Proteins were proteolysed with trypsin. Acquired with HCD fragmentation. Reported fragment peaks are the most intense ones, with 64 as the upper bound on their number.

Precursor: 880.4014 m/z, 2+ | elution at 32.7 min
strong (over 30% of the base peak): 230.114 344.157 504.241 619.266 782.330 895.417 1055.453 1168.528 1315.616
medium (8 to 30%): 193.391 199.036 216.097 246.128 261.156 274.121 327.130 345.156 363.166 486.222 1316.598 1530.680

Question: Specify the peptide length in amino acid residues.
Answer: Length: 14 residues.

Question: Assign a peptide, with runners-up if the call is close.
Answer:
- TQNTFLC[Carbamidomethyl]IYDENNK, almost certain, 99%

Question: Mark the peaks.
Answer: 230.114 b2+ | 1055.453 y8+ | 895.417 y7+ | 782.330 y6+ | 504.241 y4+ | 1168.528 y9+ | 1315.616 y10+ | 619.266 y5+ | 344.157 b3+ | 216.097 internal NT | 1530.680 y12+ | 261.156 y2+ | 363.166 internal NTF | 486.222 y4-H2O+ | 274.121 internal LC[Carbamidomethyl] | 327.130 b3-NH3+ | 246.128 internal LC[Carbamidomethyl]-CO | 345.156 internal NTF-H2O

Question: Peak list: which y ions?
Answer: y2, y4, y5, y6, y7, y8, y9, y10 and y12.

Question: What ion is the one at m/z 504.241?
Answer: m/z 504.241, ion y4+, the last 4 residues (ENNK), charge 1+.